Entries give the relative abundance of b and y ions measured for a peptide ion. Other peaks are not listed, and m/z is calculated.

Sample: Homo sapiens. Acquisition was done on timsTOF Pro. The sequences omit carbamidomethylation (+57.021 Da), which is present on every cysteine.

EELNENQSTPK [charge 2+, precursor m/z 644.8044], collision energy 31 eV
259.092; 709 b2
372.177; 642 b3
432.245; 455 y4
486.219; 821 b4
560.304; 1000 y5
674.347; 687 y6
803.389; 694 y7
917.432; 903 y8
944.396; 336 b8
1030.516; 716 y9

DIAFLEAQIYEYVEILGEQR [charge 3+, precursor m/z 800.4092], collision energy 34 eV
229.118; 376 b2
300.155; 530 b3
358.208; 367 y6++
432.220; 415 y3
447.224; 363 b4
472.264; 461 y8++
489.242; 363 y4
560.308; 244 b5
602.326; 491 y5
689.350; 197 b6
715.410; 231 y6
760.388; 278 b7
844.452; 286 y7
888.446; 457 b8
943.521; 1000 y8
1001.530; 333 b9
1050.536; 346 y17++
1106.584; 184 y9
1164.594; 77 b10
1293.636; 299 b11

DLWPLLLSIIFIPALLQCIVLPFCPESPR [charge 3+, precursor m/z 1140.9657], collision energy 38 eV
415.198; 438 b3
495.229; 795 y8++
512.250; 409 b4
551.771; 825 y9++
585.299; 226 y5
601.305; 1000 y10++
625.334; 664 b5
738.419; 649 b6
745.330; 380 y6
851.503; 182 b7
989.451; 511 y8
999.021; 584 y17++
1051.619; 635 b9
1102.535; 649 y9
1164.703; 671 b10
1185.639; 482 y20++
1424.855; 752 b12

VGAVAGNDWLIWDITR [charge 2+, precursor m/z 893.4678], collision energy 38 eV
228.134; 337 b3
276.167; 341 y2
327.203; 796 b4
389.251; 226 y3
398.240; 252 b5
455.261; 204 b6
504.278; 448 y4
569.304; 304 b7
684.331; 256 b8
690.357; 1000 y5
803.441; 700 y6
870.410; 163 b9
916.525; 600 y7
983.495; 193 b10
1096.579; 200 b11
1102.604; 193 y8
1217.631; 159 y9
1331.674; 237 y10
1388.696; 344 y11
1397.685; 215 b13
1459.733; 137 y12

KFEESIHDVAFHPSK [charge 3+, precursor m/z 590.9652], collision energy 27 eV
234.145; 515 y2
331.198; 291 y3
468.257; 345 y4
493.733; 447 b8++
519.262; 165 y9++
543.267; 49 b9++
578.785; 510 b10++
615.325; 485 y5
619.320; 388 y11++
621.288; 262 b5
683.841; 325 y12++
686.362; 461 y6
720.849; 476 b12++
734.372; 451 b6
748.362; 1000 y13++
785.430; 320 y7
821.897; 646 y14++
900.457; 350 y8
986.458; 233 b8
1303.632; 189 b11

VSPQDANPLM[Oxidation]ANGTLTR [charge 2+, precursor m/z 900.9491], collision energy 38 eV
389.251; 1000 y3
547.320; 91 y5
598.283; 626 b6
712.326; 565 b7
732.400; 515 y7
809.379; 475 b8
1089.572; 333 y10
1203.615; 545 y11

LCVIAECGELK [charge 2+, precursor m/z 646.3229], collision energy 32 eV
260.197; 183 y2
274.122; 1000 b2
373.190; 180 b3
389.239; 315 y3
446.261; 566 y4
486.274; 495 b4
557.312; 258 b5
606.292; 376 y5
686.354; 224 b6
735.334; 451 y6
806.371; 444 y7
846.385; 163 b7
903.406; 264 b8
919.455; 776 y8
1018.524; 410 y9
1178.554; 247 y10

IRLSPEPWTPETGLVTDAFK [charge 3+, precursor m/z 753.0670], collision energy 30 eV
294.181; 351 y2
397.226; 441 y7++
397.232; 616 b7++
470.309; 284 b4
476.261; 336 y9++
480.245; 237 y4
490.272; 550 b8++
540.782; 1000 y10++
540.795; 592 b9++
567.361; 62 b5
581.293; 450 y5
589.309; 488 y11++
589.322; 66 b10++
639.832; 464 y12++
680.361; 265 y6
696.404; 303 b6
704.367; 550 b12++
781.398; 507 y14++
789.420; 417 b14++
793.445; 308 y7
793.457; 541 b7
838.954; 346 b15++
850.467; 635 y8
951.515; 261 y9
979.536; 95 b8
1080.557; 246 y10
1080.584; 327 b9
1177.610; 246 y11
1177.636; 246 b10
1278.658; 228 y12
1306.679; 152 b11

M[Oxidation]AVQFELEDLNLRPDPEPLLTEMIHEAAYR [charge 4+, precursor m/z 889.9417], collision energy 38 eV
219.080; 1000 b2
318.148; 652 b3
480.257; 374 y4
593.275; 800 b5
722.318; 374 b6
746.358; 452 y6
835.402; 687 b7
1333.657; 539 y11

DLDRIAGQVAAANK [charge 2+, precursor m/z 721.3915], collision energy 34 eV
229.118; 605 b2
261.156; 873 y2
332.193; 416 y3
344.145; 739 b3
403.230; 563 y4
474.267; 416 y5
500.246; 599 b4
613.330; 134 b5
684.367; 444 b6
741.389; 324 b7
758.416; 155 y8
829.453; 1000 y9
869.448; 965 b8
942.537; 345 y10
968.516; 401 b9
1039.553; 620 b10
1110.590; 732 b11
1181.627; 578 b12
1295.670; 211 b13

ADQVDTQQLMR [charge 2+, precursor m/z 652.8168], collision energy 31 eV
306.159; 560 y2
315.130; 486 b3
414.198; 1000 b4
419.243; 412 y3
529.225; 384 b5
547.302; 102 y4
630.273; 431 b6
675.361; 472 y5
758.332; 412 b7
776.408; 42 y6
891.435; 625 y7
990.504; 519 y8
1118.562; 417 y9

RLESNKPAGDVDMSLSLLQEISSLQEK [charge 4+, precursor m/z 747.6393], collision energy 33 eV
276.155; 807 y2
517.298; 333 y4
531.277; 620 y9++
641.823; 1000 b12++
691.362; 553 y6
728.405; 593 b6
750.859; 613 b14++
804.446; 407 y7
850.917; 894 b16++
907.459; 507 b17++
933.489; 220 y8
1061.547; 480 y9

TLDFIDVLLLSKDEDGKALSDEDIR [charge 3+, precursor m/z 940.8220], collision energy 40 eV
288.203; 704 y2
477.234; 407 b4
705.345; 309 b6
804.414; 247 b7
887.959; 1000 b16++
895.942; 617 y16++
1009.026; 920 y18++
1058.560; 346 y19++
1347.639; 531 y12

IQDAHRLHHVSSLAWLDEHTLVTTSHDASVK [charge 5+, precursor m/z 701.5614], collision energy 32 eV
328.672; 609 y6++
372.188; 1000 y7++
404.250; 660 y4
519.277; 365 y5
522.770; 391 y10++
554.792; 361 b9++
579.312; 240 y11++
604.326; 378 b10++
629.836; 433 y12++
656.336; 416 y6
698.365; 307 y13++
743.368; 319 y7
747.900; 492 b13++
783.418; 223 b14++
820.400; 588 y15++
844.416; 651 y8
876.458; 302 b15++
876.942; 559 y16++
933.000; 344 b16++
945.464; 424 y9
969.981; 399 y17++
971.517; 240 b8
990.514; 281 b17++
1005.500; 328 y18++
1055.035; 227 b18++
1149.074; 382 y21++